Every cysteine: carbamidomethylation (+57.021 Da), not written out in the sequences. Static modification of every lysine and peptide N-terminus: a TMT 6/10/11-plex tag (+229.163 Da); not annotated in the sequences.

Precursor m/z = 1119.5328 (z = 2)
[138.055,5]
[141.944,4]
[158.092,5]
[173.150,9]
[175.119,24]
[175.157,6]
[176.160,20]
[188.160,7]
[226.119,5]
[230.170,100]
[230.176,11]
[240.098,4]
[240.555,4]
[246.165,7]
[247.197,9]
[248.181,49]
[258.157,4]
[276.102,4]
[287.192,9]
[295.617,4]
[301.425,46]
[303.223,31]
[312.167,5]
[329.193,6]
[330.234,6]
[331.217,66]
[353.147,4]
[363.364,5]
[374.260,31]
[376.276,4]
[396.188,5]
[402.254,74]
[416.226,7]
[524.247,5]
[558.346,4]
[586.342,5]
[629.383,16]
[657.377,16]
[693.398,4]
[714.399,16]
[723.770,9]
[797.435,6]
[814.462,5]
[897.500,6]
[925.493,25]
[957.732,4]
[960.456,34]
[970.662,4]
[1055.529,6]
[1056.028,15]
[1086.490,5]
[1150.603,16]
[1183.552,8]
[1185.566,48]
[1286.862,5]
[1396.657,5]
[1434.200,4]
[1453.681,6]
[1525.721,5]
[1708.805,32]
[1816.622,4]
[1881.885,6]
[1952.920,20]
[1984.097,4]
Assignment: TAPSAGM[+15.9949]QPQPSLCSSAM[+15.9949]R
Estimated confidence: very likely, 90%
Modified residues: oxidation on M7 and oxidation on M18
Mass error: +3.1 ppm
Explained intensity: 58%
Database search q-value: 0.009
Measured neutral mass: 2237.051 Da
Residues whose order the peaks leave open: P3-S4, M7-M18
Peaks accounted for: {"158.092": "y1-NH3", "175.119": "y1", "230.170": "tag ion", "258.157": "y2-CH4SO", "276.102": "int. AGM[+15.9949]", "303.223": "a1", "329.193": "y3-CH4SO", "331.217": "b1", "374.260": "a2", "402.254": "b2", "416.226": "y4-CH4SO", "558.346": "a4", "586.342": "b4", "629.383": "a5", "657.377": "b5", "714.399": "b6", "797.435": "b7-CH4SO", "925.493": "b8-CH4SO", "960.456": "y9-CH4SO", "1150.603": "b10-CH4SO", "1185.566": "y11-CH4SO"}

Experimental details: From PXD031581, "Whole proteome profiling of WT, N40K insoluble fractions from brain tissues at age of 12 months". Species sampled: Mus musculus. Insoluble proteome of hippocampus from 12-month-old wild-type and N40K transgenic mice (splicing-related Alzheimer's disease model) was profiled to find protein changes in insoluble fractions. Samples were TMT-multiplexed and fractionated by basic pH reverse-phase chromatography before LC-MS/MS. The sample: run type: fraction series; material: hippocampus; time: 12 months of age; extract: RIPA-insoluble fraction (8 M urea, 2% SDS); tmt mix: wild type and N40K transgenic; fraction: 36. Enzyme: trypsin. Spectra were recorded on Q Exactive HF using HCD fragmentation.